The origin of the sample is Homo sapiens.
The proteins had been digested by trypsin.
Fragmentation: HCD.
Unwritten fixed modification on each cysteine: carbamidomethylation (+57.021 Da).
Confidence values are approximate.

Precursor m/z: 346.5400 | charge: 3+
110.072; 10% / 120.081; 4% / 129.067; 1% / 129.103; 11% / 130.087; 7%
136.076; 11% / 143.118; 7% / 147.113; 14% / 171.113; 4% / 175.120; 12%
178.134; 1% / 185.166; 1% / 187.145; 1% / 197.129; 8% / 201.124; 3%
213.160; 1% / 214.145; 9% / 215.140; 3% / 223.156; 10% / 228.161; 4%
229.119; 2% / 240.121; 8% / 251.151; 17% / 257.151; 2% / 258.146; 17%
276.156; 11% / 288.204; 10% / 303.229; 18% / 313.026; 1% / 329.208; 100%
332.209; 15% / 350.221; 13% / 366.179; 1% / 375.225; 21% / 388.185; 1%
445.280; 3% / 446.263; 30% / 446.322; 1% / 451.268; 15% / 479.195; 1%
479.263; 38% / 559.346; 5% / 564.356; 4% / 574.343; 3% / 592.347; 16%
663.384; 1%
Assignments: 110.072 [imm. H]; 129.103 [y1-H2O]; 130.087 [y1-NH3]; 143.118 [int. AV-CO]; 147.113 [y1]; 171.113 [int. AV]; 185.166 [int. IV-CO]; 201.124 [int. VE-CO]; 213.160 [int. IV]; 223.156 [a2]; 229.119 [int. VE]; 251.151 [b2]; 258.146 [y2-H2O]; 276.156 [y2]; 332.209 [b3-H2O]; 350.221 [b3]; 375.225 [y3]; 446.263 [y4]; 451.268 [a4]; 479.263 [b4]; 559.346 [y5]; 564.356 [a5]; 592.347 [b5]; 663.384 [b6]
Rank 1: HIVELAVQ(+0.98)K
Probability correct: 0.99
Modified residues: deamidation on Q8; Theoretical neutral mass: 1036.5917 Da; Error: +6.2 ppm; Share of listed intensity explained: 57%; Bonds covered: 7 of 8; Source protein: Ran-binding protein 6 (RANBP6, O60518); Residues: 548-556; Precursor neutral mass: 1036.598 Da; Stretches of unproven order: H1-I2